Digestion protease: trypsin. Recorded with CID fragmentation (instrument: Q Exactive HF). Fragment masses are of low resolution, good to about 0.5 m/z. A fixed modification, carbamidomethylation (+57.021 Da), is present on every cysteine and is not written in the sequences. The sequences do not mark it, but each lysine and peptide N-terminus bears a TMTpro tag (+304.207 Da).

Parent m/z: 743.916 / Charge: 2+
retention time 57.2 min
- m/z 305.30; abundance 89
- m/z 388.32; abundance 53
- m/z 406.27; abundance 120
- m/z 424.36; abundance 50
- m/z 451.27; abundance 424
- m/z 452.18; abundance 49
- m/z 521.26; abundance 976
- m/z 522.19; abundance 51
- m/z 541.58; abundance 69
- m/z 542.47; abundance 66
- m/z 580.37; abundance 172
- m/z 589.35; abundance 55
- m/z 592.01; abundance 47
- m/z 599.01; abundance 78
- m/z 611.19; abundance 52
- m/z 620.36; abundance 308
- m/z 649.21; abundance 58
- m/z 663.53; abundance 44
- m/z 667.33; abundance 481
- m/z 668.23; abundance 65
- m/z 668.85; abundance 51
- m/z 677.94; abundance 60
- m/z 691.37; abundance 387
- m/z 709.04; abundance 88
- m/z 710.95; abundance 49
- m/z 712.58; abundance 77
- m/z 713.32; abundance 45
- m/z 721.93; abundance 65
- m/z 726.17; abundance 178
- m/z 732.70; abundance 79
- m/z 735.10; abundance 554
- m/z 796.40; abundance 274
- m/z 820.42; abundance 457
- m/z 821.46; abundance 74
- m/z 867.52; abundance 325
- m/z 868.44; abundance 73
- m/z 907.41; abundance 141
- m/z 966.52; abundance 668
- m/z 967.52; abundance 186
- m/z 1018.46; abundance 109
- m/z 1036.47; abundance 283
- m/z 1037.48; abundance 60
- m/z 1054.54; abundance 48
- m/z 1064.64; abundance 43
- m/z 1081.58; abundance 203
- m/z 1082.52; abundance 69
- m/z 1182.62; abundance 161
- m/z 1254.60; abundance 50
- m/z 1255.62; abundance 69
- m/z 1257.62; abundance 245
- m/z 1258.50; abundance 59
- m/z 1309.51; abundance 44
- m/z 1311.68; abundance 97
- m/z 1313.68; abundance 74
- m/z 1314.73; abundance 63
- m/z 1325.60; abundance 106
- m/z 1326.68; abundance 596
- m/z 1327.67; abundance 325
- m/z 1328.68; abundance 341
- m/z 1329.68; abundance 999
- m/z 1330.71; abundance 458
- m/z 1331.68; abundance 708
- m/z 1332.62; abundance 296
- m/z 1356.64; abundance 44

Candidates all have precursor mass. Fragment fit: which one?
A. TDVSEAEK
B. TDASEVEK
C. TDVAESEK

C fits best. b and y ion matches: 11 for A, 10 for B and 15 for C.

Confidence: near certain, 99%
Peak assignments:
- 521.26: b2
- 966.52: y6
- 735.10: prec-H2O^2+
- 667.33: y3
- 820.42: b5
- 451.27: y1
- 691.37: b4
- 867.52: y5
- 620.36: b3
- 1036.47: b7
- 796.40: y4
- 1081.58: y7
- 967.52: y6 isotope
- 580.37: y2
- 907.41: b6
- 406.27: b1
- 1018.46: b7-H2O
- 821.46: b5 isotope
- 868.44: y5 isotope
- 1082.52: y7 isotope
- 668.23: y3 isotope
- 1037.48: b7 isotope
- 522.19: b2 isotope
- 452.18: y1 isotope